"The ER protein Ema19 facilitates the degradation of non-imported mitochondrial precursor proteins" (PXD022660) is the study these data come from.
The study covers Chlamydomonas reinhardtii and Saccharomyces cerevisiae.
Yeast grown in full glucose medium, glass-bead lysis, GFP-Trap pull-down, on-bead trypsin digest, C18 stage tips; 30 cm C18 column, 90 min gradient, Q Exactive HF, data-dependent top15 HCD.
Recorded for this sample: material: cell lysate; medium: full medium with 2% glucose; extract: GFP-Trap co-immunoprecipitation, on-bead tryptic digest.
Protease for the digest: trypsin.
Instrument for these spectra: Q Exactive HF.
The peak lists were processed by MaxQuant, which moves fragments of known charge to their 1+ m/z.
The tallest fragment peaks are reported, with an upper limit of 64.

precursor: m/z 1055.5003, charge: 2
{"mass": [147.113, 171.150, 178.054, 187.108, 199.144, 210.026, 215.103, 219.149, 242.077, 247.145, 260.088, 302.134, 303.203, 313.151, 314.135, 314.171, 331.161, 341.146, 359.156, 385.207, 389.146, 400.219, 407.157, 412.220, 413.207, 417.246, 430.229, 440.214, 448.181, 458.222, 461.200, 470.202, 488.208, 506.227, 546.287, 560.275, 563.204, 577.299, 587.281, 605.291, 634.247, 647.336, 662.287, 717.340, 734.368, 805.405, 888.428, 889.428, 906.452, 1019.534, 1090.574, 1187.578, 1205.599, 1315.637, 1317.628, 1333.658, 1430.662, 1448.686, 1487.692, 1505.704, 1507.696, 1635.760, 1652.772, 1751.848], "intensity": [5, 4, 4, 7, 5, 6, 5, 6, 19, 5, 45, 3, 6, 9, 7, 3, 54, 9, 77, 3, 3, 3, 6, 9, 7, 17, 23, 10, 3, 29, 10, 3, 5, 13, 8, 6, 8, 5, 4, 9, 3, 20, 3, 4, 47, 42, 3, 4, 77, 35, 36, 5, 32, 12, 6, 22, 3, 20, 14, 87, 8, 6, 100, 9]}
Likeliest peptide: GSDVVFGDQDALTASTENGVK [99%]
Monoisotopic mass: 2108.9862 Da
Precursor error: -0.1 ppm
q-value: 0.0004
Protein: Nucleolar GTP-binding protein 1 (NOG1, Q02892)
Residues: 562-582
Protein's organism: Saccharomyces cerevisiae
Precursor neutral mass: 2108.986 Da
Order not fixed by the main ion series: G1-D3, G19-V20
Identified fragments: 147.11 = y1+; 303.20 = y3+; 417.25 = y4+; 546.29 = y5+; 647.34 = y6+; 734.37 = y7+; 805.41 = y8+; 906.45 = y9+; 1019.53 = y10+; 1090.57 = y11+; 1205.60 = y12+; 1333.66 = y13+; 1448.69 = y14+; 1505.70 = y15+; 1652.77 = y16+; 1751.85 = y17+; 260.09 = b3+; 359.16 = b4+; 458.22 = b5+; 605.29 = b6+; 400.22 = y4-NH3+; 717.34 = y7-NH3+; 889.43 = y9-NH3+; 1315.64 = y13-H2O+; 1487.69 = y15-H2O+; 1635.76 = y16-NH3+; 242.08 = b3-H2O+; 341.15 = b4-H2O+; 440.21 = b5-H2O+; 587.28 = b6-H2O+; 331.16 = a4+; 430.23 = a5+; 577.30 = a6+; 171.15 = internal VV-CO; 187.11 = internal DV-CO; 199.14 = internal VV; 215.10 = internal DV; 219.15 = internal VF-CO; 247.15 = internal VF; 302.13 = internal SDV; 314.17 = internal DVV; 448.18 = internal FGDQ